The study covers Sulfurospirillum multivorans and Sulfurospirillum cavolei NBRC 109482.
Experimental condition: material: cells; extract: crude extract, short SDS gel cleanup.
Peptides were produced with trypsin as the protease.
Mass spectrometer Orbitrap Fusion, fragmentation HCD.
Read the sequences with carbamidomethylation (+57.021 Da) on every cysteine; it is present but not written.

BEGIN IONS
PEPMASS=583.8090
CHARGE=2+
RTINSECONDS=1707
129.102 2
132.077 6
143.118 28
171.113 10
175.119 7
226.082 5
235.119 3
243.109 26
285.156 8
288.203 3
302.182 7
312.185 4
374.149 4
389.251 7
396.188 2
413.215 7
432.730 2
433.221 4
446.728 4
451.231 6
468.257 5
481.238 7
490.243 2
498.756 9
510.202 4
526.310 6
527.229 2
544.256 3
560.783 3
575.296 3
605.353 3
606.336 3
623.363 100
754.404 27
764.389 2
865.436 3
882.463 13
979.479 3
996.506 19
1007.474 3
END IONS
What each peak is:
| m/z | ion |
|---|---|
| 175.119 | y1 |
| 288.203 | y2 |
| 389.251 | y3 |
| 526.310 | y4 |
| 623.363 | y5 |
| 312.185 | y5²⁺ |
| 754.404 | y6 |
| 882.463 | y7 |
| 996.506 | y8 |
| 498.756 | y8²⁺ |
| 171.113 | b2 |
| 285.156 | b3 |
| 413.215 | b4 |
| 544.256 | b5 |
| 605.353 | y5-H2O |
| 606.336 | y5-NH3 |
| 865.436 | y7-NH3 |
| 432.730 | y7-H2O²⁺ |
| 433.221 | y7-NH3²⁺ |
| 979.479 | y8-NH3 |
| 490.243 | y8-NH3²⁺ |
| 396.188 | b4-NH3 |
| 527.229 | b5-NH3 |
| 143.118 | a2 |
| 575.296 | parent-NH3²⁺ |
| 235.119 | int(PH) |
| 243.109 | int(NQ) |
| 374.149 | int(NQM) |
Best match: GINQMPHTLR
Reliability: 99%
Mods: none
Chemical formula: C49H83N17O14S
Error: +0.7 ppm
Intensity explained: 85%
Bond coverage: 8 of 9
Observed mass: 1165.603 Da